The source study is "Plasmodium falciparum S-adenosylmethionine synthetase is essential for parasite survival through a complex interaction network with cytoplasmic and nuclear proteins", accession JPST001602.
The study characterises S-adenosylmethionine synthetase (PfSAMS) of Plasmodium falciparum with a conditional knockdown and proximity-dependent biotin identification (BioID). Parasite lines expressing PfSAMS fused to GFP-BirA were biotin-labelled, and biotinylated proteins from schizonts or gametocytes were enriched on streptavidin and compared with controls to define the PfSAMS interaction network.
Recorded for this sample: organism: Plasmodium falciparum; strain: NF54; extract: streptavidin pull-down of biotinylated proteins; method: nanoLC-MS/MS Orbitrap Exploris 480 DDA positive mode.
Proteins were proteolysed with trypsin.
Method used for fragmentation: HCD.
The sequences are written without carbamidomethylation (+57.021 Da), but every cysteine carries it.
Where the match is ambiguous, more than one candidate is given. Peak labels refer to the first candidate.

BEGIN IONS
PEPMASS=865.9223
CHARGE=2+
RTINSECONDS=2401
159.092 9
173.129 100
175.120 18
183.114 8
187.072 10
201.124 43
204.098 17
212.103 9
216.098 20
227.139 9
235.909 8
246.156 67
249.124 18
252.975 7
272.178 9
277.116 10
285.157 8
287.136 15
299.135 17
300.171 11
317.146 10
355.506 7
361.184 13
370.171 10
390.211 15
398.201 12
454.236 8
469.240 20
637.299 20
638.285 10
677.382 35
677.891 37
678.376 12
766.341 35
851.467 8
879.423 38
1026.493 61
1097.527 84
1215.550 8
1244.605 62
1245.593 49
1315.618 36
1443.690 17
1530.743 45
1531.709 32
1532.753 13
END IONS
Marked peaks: 175.120 y1; 246.156 y2; 361.184 y3; 637.299 y5; 766.341 y6; 879.423 y7; 1026.493 y8; 1097.527 y9; 1244.605 y10; 1315.618 y11; 1443.690 y13; 1530.743 y14; 201.124 b2; 183.114 b2-H2O; 398.201 b5-H2O; 469.240 b6-H2O; 173.129 a2; 187.072 internal DA; 216.098 internal SGA; 287.136 internal SGAA
First choice: TVSGAAFAFIEFEDAR
Posterior probability: 0.99
PTMs: none; Mass error: -0.6 ppm; Cleavages seen: 12 of 15